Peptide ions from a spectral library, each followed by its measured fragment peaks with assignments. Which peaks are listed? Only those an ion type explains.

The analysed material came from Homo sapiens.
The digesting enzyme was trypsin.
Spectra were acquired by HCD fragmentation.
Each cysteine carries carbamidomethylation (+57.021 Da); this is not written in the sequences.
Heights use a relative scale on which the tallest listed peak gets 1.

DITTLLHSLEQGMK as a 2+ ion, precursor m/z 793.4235
<pre>
110.073 ... 0.10 "imm H"
129.103 ... 0.11 "y(1)-H2O"
130.087 ... 0.11 "y(1)-NH3"
147.114 ... 0.17 "y(1)"
185.094 ... 0.14 "int(TT-H2O)"
201.125 ... 0.73 "a(2)"
203.104 ... 0.05 "int(TT)"
215.141 ... 0.05 "int(IT)"
225.100 ... 0.04 "int(HS)"
229.120 ... 0.41 "b(2)"
251.152 ... 0.06 "int(LH)"
278.156 ... 0.08 "y(2)"
298.178 ... 0.15 "int(ITT-H2O)"
312.158 ... 0.18 "b(3)-H2O"
316.189 ... 0.06 "int(ITT)"
330.169 ... 0.17 "b(3)"
335.177 ... 0.20 "y(3)"
338.185 ... 0.04 "int(LHS)"
413.206 ... 0.66 "b(4)-H2O"
431.217 ... 0.15 "b(4)"
445.227 ... 0.06 "y(4)-H2O"
446.212 ... 0.11 "y(4)-NH3"
463.237 ... 0.19 "y(4)"
465.233 ... 0.16 "y(8) 2+"
467.229 ... 0.06 "int(HSLE)"
516.309 ... 0.05 "a(5)"
521.776 ... 0.08 "y(9) 2+"
526.292 ... 0.35 "b(5)-H2O"
544.303 ... 0.17 "b(5)"
574.269 ... 0.04 "y(5)-H2O"
578.320 ... 0.08 "y(10) 2+"
592.281 ... 0.16 "y(5)"
628.842 ... 0.12 "y(11) 2+"
657.388 ... 0.06 "b(6)"
670.359 ... 0.05 "y(12)-H2O 2+"
679.366 ... 0.25 "y(12) 2+"
705.366 ... 0.17 "y(6)"
735.910 ... 0.05 "y(13) 2+"
784.917 ... 0.08 "precursor-NH3 2+"
881.481 ... 0.07 "b(8)"
911.450 ... 0.10 "y(8)-H2O"
912.434 ... 0.06 "y(8)-NH3"
929.458 ... 1.00 "y(8)"
976.554 ... 0.05 "b(9)-H2O"
1024.535 ... 0.04 "y(9)-H2O"
1042.543 ... 0.62 "y(9)"
1123.609 ... 0.09 "b(10)"
1155.628 ... 0.21 "y(10)"
1251.668 ... 0.05 "b(11)"
1256.681 ... 0.17 "y(11)"
1308.690 ... 0.09 "b(12)"
1357.725 ... 0.14 "y(12)"
</pre>
Match probability: 0.99

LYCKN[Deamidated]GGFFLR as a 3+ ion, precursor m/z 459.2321
<pre>
120.081 ... 0.87 "imm F"
133.043 ... 0.14 "imm C(cam)"
136.076 ... 1.00 "imm Y"
158.092 ... 0.05 "y(1)-NH3"
175.119 ... 0.28 "y(1)"
233.165 ... 0.14 "int(FL-CO)"
249.160 ... 0.22 "a(2)"
261.158 ... 0.04 "int(FL)"
271.176 ... 0.06 "y(2)-NH3"
288.202 ... 0.12 "y(2)"
289.133 ... 0.11 "int(CK)"
324.100 ... 0.06 "int(YC)"
418.246 ... 0.04 "y(3)-NH3"
435.270 ... 0.20 "y(3)"
470.256 ... 0.05 "y(8) 2+"
550.270 ... 0.06 "y(9) 2+"
582.336 ... 0.06 "y(4)"
696.381 ... 0.44 "y(6)"
794.382 ... 0.09 "y(7)-NH3"
811.407 ... 0.59 "y(7)"
939.505 ... 0.13 "y(8)"
</pre>
Match probability: 0.99